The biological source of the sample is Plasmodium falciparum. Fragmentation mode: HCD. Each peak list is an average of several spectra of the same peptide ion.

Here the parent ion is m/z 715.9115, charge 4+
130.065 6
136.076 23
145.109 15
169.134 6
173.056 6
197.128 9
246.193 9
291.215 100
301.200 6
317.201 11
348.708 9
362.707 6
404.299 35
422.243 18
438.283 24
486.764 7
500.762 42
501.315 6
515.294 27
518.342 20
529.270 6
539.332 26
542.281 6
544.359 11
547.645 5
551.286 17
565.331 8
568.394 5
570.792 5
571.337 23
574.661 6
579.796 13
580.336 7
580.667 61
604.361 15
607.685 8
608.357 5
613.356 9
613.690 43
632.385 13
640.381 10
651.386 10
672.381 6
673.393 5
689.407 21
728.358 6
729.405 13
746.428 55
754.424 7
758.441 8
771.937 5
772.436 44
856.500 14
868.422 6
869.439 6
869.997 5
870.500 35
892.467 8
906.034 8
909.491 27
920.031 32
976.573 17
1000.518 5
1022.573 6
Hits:
  (+144.10)-K(+144.10)FC(+57.02)FETGIK(+144.10)PVVLYGGNNIK(+144.10) 99%
PTMs: an iTRAQ 4-plex tag on the N-terminus, an iTRAQ 4-plex tag on K1, carbamidomethylation on C3, an iTRAQ 4-plex tag on K9 and an iTRAQ 4-plex tag on K20 | Chemical formula: C122[13C]12H214N30[15N]4O32S | Calculated mass: 2859.6168 Da | Intensity explained: 73% | Residues the ladder does not order: K1-C3, F4-E5, I8-K9
Peak identities: 291.215 is y1, 580.667 is b11+++, 746.428 is y6, 772.436 is b9++, 613.690 is b12+++, 500.762 is b5++, 870.500 is b11++, 404.299 is y2, 920.031 is b12++, 515.294 is b9+++, 909.491 is y7, 136.076 is imm(Y), 689.407 is y5, 518.342 is y3, 976.573 is b13++, 551.286 is b6++, 145.109 is whole tag, 632.385 is y4, 729.405 is y6-NH3, 579.796 is b7++, 544.359 is int TGIK(+144.10), 651.386 is b13+++, 197.128 is int PV, 892.467 is y7-NH3, 169.134 is int PV-CO, 542.281 is b6-H2O++, 501.315 is y3-NH3, 672.381 is y5-NH3, 362.707 is b3++, 1022.573 is y8, 568.394 is int K(+144.10)PVV, 570.792 is b7-H2O++, 547.645 is b10+++, 673.393 is y5-NH3 iso1, 1000.518 is b5